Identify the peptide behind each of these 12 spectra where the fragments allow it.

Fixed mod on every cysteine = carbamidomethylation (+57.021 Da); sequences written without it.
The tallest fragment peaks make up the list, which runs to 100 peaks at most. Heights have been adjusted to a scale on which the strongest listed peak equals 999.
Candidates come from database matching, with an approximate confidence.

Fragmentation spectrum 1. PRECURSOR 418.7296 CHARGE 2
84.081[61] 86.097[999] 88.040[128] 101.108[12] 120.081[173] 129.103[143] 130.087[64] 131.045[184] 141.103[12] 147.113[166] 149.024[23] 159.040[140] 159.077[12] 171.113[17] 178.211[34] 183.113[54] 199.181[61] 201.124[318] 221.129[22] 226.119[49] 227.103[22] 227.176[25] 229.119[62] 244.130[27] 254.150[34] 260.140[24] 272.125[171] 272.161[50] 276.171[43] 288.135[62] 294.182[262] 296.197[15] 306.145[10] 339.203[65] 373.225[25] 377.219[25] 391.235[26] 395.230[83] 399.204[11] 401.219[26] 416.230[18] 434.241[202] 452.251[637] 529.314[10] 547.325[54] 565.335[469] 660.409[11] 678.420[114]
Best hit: (+42.01)-DLIGTFK at M+1
Posterior probability: 0.90
Mods: acetylation on the N-terminus
Formula: C39H62N8O12
Intensity explained: 75%
Backbone bonds with an ion: 6 of 6
What each peak is:
86.097,immonium L/I
452.251,y4
565.335,y5
294.182,y2
434.241,y4-H2O
120.081,immonium F
147.113,y1
129.103,y1-H2O
88.040,immonium D
678.420,y6
395.230,y3
130.087,y1-NH3
288.135,int. GTF-H2O
199.181,int. LI-CO
84.081,immonium K-NH3
547.325,y5-H2O
272.161,int. IGT
276.171,y2-H2O
254.150,int. IGT-H2O
227.176,int. LI
377.219,y3-H2O
171.113,int. IG
159.077,int. GT
101.108,immonium K
660.409,y6-H2O
306.145,int. GTF

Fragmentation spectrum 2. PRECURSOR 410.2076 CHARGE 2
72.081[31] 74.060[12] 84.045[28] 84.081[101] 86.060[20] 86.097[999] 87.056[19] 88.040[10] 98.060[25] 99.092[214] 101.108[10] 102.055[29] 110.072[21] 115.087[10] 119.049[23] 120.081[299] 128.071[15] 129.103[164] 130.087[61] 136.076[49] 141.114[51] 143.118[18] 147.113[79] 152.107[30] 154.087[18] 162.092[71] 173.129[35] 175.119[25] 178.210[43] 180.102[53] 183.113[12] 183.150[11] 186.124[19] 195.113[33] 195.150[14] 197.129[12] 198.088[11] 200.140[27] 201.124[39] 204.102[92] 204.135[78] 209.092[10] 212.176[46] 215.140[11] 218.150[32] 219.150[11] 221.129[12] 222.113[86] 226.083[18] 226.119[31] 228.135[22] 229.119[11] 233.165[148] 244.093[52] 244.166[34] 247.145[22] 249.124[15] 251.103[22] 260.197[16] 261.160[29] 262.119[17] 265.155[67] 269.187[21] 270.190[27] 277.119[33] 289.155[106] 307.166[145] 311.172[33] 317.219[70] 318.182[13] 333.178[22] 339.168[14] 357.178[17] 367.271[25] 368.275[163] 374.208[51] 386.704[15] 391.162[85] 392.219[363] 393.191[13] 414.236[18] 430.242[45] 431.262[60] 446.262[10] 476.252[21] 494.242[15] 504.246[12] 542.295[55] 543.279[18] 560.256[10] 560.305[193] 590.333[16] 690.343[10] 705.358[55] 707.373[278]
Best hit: (-18.01)-EFNIN(+0.98)AK at M+1
Posterior probability: 0.98
Mods: cyclisation to pyroglutamate on the N-terminus and deamidation on N5
Formula: C37H55N9O12
Intensity explained: 43%
Backbone bonds with an ion: 6 of 6
What each peak is:
86.097,immonium L/I
120.081,immonium F
707.373,y6
560.305,y5
129.103,y1-H2O
84.081,immonium K-NH3
147.113,y1
130.087,y1-NH3
201.124,y2-NH3
218.150,y2
102.055,immonium E
84.045,a1
200.140,y2-H2O
333.178,y3
87.056,immonium N
543.279,y5-NH3
219.150,y2 iso1
690.343,y6-NH3
446.262,y4
101.108,immonium K

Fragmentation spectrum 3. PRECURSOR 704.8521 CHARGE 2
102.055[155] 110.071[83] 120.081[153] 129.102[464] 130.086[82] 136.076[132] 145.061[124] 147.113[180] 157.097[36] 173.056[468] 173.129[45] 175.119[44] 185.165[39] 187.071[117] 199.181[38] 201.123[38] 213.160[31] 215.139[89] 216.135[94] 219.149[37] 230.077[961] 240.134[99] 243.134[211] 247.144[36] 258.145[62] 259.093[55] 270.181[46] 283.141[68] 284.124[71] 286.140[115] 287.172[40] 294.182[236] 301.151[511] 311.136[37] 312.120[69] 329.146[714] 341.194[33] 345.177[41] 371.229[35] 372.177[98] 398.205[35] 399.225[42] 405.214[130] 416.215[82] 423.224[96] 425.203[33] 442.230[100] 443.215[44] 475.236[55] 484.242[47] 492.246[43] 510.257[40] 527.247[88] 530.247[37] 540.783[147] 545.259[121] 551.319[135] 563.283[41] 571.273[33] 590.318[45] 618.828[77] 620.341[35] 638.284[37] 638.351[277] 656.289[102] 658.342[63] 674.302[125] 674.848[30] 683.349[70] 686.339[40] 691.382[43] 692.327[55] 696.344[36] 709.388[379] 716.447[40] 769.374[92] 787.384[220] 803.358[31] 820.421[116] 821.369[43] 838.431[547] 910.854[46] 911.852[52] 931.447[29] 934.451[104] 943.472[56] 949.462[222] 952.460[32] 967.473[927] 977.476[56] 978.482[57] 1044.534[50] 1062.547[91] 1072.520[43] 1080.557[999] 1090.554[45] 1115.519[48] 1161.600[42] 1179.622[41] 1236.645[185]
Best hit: (+42.01)-EGVLEEASKEFK at M+1
Posterior probability: 0.99
Mods: acetylation on the N-terminus
Formula: C62H98N14O23
Intensity explained: 54%
Backbone bonds with an ion: 11 of 11
What each peak is:
1080.557,y9
967.473,y8
838.431,y7
129.102,y1-H2O
709.388,y6
638.351,y5
294.182,y2
949.462,y8-H2O
243.134,int. LE
1236.645,y11
147.113,y1
102.055,immonium E
120.081,immonium F
540.783,y9²⁺
551.319,y4
405.214,y3-H2O
820.421,y7-H2O
240.134,int. KE-H2O
372.177,int. LEE
423.224,y3
216.135,int. SK
1062.547,y9-H2O
215.139,int. LE-CO
130.086,y1-NH3
416.215,int. EASK
618.828,y11²⁺
258.145,int. KE
259.093,int. EE
475.236,y8-H2O²⁺
484.242,y8²⁺
270.181,int. GVL
590.318,y10²⁺
443.215,int. LEEA
691.382,y6-H2O
492.246,int. SKEF
399.225,int. GVLE
345.177,int. SKE
1179.622,y10
287.172,int. ASK
185.165,int. VL-CO
157.097,int. GV
620.341,y5-H2O
213.160,int. VL

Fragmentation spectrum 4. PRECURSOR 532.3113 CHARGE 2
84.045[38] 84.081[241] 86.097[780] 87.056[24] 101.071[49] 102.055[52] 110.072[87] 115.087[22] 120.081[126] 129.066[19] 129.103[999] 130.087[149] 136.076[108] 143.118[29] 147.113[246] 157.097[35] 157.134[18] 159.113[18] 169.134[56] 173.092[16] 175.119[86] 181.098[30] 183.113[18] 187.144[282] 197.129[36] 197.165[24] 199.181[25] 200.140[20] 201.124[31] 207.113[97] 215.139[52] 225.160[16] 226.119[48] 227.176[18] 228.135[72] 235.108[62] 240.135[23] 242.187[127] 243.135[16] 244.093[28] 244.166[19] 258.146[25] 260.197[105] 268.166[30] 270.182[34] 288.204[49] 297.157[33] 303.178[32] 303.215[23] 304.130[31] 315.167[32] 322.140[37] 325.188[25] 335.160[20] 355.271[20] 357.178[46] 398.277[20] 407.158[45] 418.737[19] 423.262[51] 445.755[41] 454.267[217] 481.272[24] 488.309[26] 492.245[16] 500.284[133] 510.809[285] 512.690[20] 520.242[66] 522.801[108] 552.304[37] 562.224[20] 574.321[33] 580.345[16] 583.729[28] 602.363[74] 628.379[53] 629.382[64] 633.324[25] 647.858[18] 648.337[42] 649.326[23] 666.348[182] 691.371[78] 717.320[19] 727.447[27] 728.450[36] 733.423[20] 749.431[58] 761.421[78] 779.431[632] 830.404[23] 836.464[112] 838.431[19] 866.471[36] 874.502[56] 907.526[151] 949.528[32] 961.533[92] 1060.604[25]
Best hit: (+42.01)-LKLNEYLK at M+1
Posterior probability: 0.90
Mods: acetylation on the N-terminus
Formula: C50H83N11O14
Intensity explained: 56%
Backbone bonds with an ion: 7 of 7
What each peak is:
129.103,y1-H2O
86.097,immonium L/I
779.431,y6
147.113,y1
84.081,immonium K-NH3
454.267,y7²⁺
666.348,y5
907.526,y7
130.087,y1-NH3
242.187,y2-H2O
136.076,immonium Y
260.197,y2
761.421,y6-H2O
520.242,int. LNEY
102.055,immonium E
423.262,y3
357.178,int. LNE
407.158,int. NEY
648.337,y5-H2O
445.755,y7-NH3²⁺
84.045,immonium E-H2O
552.304,y4
87.056,immonium N
649.326,y5-NH3

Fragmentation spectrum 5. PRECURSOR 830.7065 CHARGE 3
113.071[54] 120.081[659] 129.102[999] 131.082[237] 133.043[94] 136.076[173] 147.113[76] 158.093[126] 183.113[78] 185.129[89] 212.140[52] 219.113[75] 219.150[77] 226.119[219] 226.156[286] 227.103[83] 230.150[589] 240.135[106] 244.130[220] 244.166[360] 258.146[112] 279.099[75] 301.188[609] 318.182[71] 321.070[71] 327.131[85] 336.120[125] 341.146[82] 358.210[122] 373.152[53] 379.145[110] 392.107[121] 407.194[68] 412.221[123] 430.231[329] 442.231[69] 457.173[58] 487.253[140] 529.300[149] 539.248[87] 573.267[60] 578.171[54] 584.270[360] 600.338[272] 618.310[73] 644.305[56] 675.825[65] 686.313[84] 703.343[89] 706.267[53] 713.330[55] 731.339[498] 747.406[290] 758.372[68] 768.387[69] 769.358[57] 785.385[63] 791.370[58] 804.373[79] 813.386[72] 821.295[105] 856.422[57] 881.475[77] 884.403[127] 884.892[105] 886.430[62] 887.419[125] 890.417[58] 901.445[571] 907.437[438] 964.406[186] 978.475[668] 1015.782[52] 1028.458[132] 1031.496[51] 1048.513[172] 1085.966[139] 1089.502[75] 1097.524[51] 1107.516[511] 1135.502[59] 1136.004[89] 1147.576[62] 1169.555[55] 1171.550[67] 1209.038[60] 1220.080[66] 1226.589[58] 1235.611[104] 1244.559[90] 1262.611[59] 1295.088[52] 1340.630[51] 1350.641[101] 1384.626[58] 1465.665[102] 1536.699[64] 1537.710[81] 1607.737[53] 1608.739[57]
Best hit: AFVDKCCAADDKEACFAVEGPK at M+2
Posterior probability: 0.99
Mods: only the fixed ones
Formula: C105H162N28O36S3
Intensity explained: 60%
Backbone bonds with an ion: 20 of 21
What each peak is:
129.102,y1-H2O
978.475,y9
120.081,immonium F
301.188,y3
230.150,int. KE-CO
1107.516,y10
907.437,y8
244.166,y2
430.231,y4
747.406,y7
226.156,y2-H2O
600.338,y6
244.130,int. DK
964.406,y17²⁺
529.300,y5
1085.966,y19²⁺
1028.458,y18²⁺
412.221,y4-H2O
392.107,int. CCA
258.146,int. KE
379.145,int. ACF
240.135,int. KE-H2O
1235.611,y11
1465.665,y13
1350.641,y12
133.043,immonium C(cam)
1244.559,prec²⁺
1136.004,y20²⁺ iso1
1537.710,y14 iso1
804.373,y15²⁺
147.113,y1
1089.502,y10-H2O
219.113,b2
618.310,y11²⁺
318.182,b3
321.070,int. CC
675.825,y12²⁺
1536.699,y14
1209.038,y21²⁺
1135.502,y20²⁺
890.417,y8-NH3
1608.739,y15 iso1
1607.737,y15

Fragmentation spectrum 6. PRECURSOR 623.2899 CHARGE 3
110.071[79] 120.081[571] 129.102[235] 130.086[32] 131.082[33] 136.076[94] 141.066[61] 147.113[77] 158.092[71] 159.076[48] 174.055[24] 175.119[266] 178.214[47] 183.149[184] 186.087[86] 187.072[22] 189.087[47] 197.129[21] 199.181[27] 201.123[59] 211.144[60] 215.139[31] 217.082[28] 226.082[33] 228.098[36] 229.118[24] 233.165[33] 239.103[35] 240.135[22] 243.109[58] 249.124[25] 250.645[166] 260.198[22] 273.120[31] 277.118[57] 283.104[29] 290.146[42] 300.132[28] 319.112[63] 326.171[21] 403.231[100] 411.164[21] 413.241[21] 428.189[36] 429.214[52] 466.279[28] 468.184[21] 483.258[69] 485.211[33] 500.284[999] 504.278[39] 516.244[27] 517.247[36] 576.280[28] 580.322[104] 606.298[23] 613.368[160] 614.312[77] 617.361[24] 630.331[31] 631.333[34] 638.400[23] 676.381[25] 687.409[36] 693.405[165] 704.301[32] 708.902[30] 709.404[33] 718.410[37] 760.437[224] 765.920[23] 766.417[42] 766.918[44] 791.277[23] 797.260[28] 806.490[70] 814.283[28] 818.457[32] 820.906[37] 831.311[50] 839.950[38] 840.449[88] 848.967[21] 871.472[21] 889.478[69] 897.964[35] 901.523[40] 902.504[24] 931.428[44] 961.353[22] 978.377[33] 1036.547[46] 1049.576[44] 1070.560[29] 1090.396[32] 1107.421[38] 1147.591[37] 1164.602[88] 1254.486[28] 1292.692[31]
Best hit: no peptide assigned

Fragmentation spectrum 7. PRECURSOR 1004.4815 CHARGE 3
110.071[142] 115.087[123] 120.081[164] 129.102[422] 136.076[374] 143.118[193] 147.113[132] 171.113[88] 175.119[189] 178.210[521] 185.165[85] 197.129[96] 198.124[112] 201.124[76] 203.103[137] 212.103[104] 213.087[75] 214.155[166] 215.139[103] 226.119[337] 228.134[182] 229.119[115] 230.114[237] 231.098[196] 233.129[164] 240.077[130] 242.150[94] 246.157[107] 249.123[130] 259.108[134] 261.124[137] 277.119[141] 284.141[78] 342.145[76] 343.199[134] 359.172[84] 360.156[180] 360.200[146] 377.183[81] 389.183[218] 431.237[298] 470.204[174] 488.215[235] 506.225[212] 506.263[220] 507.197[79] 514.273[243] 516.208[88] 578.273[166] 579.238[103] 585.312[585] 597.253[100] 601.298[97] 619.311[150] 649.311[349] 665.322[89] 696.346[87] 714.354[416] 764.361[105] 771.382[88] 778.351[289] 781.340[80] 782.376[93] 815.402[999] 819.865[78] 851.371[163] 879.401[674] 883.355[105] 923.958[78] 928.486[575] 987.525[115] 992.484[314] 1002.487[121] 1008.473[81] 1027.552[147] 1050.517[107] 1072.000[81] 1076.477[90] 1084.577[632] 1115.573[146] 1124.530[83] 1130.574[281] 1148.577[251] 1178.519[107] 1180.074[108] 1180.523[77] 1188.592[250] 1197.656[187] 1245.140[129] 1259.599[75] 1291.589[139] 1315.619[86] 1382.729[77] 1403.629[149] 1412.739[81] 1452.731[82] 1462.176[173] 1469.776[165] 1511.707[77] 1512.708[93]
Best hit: PSWVEHDPTEIWGSQLGVITEAM(+15.99)ANAR at M+1
Posterior probability: 0.75
Alternative assignments: PSWVEHDPTEIWGSQ(+0.98)LGVITEAM(+15.99)ANAR, probability 0.20
The extra dalton could be deamidation or an isotope peak.
What each peak is for the leading candidate:
815.402,y8-CH4SO
879.401,y8
1084.577,y11-CH4SO
585.312,y6-CH4SO
928.486,y9-CH4SO
714.354,y7-CH4SO
649.311,y6
992.484,y9
431.237,y4
778.351,y7
1130.574,y11-H2O
1148.577,y11
514.273,y5-CH4SO
175.119,y1
1197.656,y12-CH4SO
578.273,y5
1469.776,y15-CH4SO
851.371,b7
1027.552,y10-CH4SO
360.200,y3
110.071,immonium H
1291.589,b11
246.157,y2
1178.519,b10
1412.739,y14-CH4SO

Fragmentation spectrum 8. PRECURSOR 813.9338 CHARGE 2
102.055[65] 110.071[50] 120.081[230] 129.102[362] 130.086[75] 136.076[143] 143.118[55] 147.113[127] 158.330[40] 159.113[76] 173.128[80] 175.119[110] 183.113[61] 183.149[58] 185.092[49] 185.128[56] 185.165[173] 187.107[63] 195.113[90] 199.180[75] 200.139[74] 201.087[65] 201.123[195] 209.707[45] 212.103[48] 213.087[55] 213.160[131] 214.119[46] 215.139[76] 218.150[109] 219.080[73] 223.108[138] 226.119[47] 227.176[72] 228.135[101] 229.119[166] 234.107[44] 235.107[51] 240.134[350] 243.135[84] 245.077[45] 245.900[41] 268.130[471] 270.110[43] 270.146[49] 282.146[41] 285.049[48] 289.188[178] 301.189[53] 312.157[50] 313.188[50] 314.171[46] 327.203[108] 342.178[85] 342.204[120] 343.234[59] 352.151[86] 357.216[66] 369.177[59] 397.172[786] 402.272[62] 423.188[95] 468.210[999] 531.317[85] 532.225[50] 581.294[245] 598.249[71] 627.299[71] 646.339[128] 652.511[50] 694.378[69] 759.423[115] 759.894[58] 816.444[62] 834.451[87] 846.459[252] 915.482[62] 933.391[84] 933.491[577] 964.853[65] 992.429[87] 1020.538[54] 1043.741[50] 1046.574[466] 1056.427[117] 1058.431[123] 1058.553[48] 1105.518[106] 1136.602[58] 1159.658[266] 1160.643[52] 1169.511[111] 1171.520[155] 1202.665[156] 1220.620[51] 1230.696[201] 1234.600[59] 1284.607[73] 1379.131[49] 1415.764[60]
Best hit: unidentified

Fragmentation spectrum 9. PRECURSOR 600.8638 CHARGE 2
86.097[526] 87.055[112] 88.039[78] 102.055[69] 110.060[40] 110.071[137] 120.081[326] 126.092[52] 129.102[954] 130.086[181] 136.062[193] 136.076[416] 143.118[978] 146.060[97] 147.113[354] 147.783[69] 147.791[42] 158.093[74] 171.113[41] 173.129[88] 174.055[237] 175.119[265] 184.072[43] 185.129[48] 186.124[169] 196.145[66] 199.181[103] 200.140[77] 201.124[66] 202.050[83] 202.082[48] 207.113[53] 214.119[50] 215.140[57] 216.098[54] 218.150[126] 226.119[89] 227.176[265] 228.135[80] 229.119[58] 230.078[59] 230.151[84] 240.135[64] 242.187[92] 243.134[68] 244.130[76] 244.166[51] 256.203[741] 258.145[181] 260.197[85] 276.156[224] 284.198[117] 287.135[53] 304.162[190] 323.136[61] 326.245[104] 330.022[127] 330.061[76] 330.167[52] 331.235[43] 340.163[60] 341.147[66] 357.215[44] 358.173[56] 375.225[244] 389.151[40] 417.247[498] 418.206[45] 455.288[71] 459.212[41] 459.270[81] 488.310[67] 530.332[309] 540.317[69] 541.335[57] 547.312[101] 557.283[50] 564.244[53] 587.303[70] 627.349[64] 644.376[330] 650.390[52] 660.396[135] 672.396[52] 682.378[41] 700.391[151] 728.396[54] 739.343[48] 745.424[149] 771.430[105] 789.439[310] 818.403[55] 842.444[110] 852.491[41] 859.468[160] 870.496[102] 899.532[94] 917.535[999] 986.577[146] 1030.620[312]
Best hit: (+42.01)-KIDSVKLEVK
Posterior probability: 0.85
Alternative assignments: (+42.01)-KIDSVKLVEK, probability 0.15
The peaks leave doubt about the order of one residue pair.
Mods: acetylation on the N-terminus
Formula: C54H97N13O17
Intensity explained: 39%
Backbone bonds with an ion: 5 of 9
What each peak is for the leading candidate:
917.535,y8
143.118,a1
129.102,y1-H2O
256.203,a2
86.097,immonium L/I
147.113,y1
1030.620,y9
375.225,y3
130.086,y1-NH3
284.198,b2
459.270,y8²⁺
88.039,immonium D
102.055,immonium E
488.310,y4
357.215,b6²⁺
171.113,b1

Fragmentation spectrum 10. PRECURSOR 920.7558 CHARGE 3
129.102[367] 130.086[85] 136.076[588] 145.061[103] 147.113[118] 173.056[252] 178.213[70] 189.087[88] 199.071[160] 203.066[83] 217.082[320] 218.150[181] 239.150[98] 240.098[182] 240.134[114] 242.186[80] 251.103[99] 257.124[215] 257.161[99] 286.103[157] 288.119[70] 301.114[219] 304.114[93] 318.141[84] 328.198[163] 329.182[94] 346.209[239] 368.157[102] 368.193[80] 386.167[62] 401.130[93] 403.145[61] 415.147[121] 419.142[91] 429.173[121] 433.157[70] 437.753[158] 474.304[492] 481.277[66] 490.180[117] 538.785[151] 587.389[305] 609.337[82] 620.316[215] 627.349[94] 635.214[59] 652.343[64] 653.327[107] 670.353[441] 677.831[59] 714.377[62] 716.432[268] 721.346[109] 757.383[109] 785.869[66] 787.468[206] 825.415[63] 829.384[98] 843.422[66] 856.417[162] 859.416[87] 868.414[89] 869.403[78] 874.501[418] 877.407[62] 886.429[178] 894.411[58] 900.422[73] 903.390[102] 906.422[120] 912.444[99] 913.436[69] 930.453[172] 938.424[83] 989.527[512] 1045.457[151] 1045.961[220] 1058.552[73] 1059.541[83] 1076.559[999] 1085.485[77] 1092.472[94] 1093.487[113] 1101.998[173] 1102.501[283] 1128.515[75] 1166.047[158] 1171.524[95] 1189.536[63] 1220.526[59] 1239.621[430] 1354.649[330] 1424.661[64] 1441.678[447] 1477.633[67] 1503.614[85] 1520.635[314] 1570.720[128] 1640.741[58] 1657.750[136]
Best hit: (+42.01)-EQ(+0.98)QKISESESESDYSDSAEIKQAK at M+1
Posterior probability: 0.85
Mods: acetylation on the N-terminus and deamidation on Q2
Formula: C113H179N29O51
Intensity explained: 70%
Backbone bonds with an ion: 19 of 23
What each peak is:
1076.559,y10
136.076,immonium Y
989.527,y9
474.304,y4
1441.678,y13
1239.621,y11
874.501,y8
129.102,y1-H2O
1354.649,y12
217.082,int. SE
1520.635,b13
587.389,y5
1102.501,b9
716.432,y6
346.209,y3
1045.961,y19²⁺ iso1
620.316,y11²⁺
787.468,y7
218.150,y2
1101.998,y20²⁺
328.198,y3-H2O
199.071,int. SE-H2O
437.753,y8²⁺
1166.047,y21²⁺
286.103,int. SES-H2O
538.785,y10²⁺
1045.457,y19²⁺
1657.750,y15
1570.720,y14
147.113,y1
1093.487,y20-NH3²⁺
721.346,y13²⁺
757.383,b6
257.161,int. QK
251.103,int. YS
829.384,y15²⁺
1171.524,b10-H2O
329.182,y3-NH3
304.114,int. SES
419.142,int. SESD
868.414,b7-H2O
189.087,int. SE-CO
130.086,y1-NH3
1503.614,b13-NH3
1059.541,y10-NH3
203.066,int. SD
242.186,int. KI
869.403,b7-H2O iso1
1058.552,y10-H2O
288.119,int. SAE
433.157,int. SESE
785.869,y14²⁺
1424.661,y13-NH3
1189.536,b10
403.145,int. DSAE
677.831,y12²⁺
1640.741,y15-NH3

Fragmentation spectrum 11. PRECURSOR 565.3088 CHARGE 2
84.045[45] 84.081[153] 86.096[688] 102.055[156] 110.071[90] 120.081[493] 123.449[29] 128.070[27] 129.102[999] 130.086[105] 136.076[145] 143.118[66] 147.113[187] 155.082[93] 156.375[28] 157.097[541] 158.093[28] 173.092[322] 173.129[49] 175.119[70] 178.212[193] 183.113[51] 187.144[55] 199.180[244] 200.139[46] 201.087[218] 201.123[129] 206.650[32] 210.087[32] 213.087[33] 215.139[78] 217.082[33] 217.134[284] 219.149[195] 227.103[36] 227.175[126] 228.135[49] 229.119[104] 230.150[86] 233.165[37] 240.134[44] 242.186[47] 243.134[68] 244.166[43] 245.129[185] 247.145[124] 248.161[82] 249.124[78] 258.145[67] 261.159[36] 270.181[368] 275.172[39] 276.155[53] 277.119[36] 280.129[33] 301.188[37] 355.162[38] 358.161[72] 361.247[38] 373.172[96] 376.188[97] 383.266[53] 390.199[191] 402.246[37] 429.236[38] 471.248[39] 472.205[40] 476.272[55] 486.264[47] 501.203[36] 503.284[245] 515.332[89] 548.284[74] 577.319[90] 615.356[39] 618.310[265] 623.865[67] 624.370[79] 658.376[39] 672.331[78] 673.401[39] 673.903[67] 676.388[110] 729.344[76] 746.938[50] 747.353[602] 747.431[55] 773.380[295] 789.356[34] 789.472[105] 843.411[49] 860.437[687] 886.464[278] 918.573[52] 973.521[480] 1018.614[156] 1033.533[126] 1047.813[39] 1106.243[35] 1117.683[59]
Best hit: (+42.01)-ILIEDLNEK at M+1
Posterior probability: 0.90
Mods: acetylation on the N-terminus
Formula: C50H85N11O18
Intensity explained: 41%
Backbone bonds with an ion: 8 of 8
What each peak is:
129.102,y1-H2O
86.096,immonium L/I
860.437,y7
747.353,y6
973.521,y8
618.310,y5
503.284,y4
390.199,y3
147.113,y1
102.055,immonium E
84.081,immonium K-NH3
130.086,y1-NH3
373.172,y3-NH3
729.344,y6-H2O
358.161,int. IED
258.145,y2-H2O
276.155,y2
843.411,y7-NH3
84.045,immonium E-H2O
472.205,int. EDLN
471.248,int. LIED

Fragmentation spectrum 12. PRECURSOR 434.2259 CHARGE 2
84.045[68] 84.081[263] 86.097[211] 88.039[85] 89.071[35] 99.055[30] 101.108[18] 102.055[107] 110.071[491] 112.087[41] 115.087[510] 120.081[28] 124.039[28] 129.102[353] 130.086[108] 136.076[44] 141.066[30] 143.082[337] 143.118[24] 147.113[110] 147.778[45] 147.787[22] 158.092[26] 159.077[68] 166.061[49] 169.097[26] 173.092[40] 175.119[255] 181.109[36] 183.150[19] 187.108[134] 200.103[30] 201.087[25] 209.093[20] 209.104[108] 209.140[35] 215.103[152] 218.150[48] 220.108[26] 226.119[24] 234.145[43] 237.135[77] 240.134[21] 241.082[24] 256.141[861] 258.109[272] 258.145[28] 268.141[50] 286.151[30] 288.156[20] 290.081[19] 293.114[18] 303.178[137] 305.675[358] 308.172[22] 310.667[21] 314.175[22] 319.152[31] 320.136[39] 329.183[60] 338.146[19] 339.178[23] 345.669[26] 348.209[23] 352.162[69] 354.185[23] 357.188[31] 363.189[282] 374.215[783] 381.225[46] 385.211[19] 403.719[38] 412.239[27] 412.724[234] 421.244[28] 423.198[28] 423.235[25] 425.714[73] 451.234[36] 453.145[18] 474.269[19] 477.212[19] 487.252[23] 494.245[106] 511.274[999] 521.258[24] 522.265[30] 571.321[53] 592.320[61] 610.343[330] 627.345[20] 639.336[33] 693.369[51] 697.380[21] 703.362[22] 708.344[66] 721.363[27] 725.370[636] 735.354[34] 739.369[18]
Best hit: (+42.01)-VDVHAQR at M+1
Posterior probability: 0.90
Mods: acetylation on the N-terminus
Formula: C36H59N13O12
Intensity explained: 59%
Backbone bonds with an ion: 6 of 6
What each peak is:
511.274,y4
256.141,y4²⁺
374.215,y3
725.370,y6
110.071,immonium H
305.675,y5²⁺
610.343,y5
363.189,y6²⁺
175.119,y1
215.103,int. DV
303.178,y2
187.108,int. DV-CO
209.104,int. HA
494.245,y4-NH3
88.039,immonium D
237.135,int. VH
352.162,int. DVH
84.045,immonium Q-NH3
708.344,y6-NH3
112.087,immonium R-NH3
181.109,int. HA-CO
209.140,int. VH-CO
357.188,y3-NH3
286.151,y2-NH3
200.103,int. AQ
423.198,int. DVHA
158.092,y1-NH3
354.185,y6-H2O²⁺
308.172,int. VHA

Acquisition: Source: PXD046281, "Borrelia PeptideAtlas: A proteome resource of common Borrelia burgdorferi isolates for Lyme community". Species: Borreliella burgdorferi.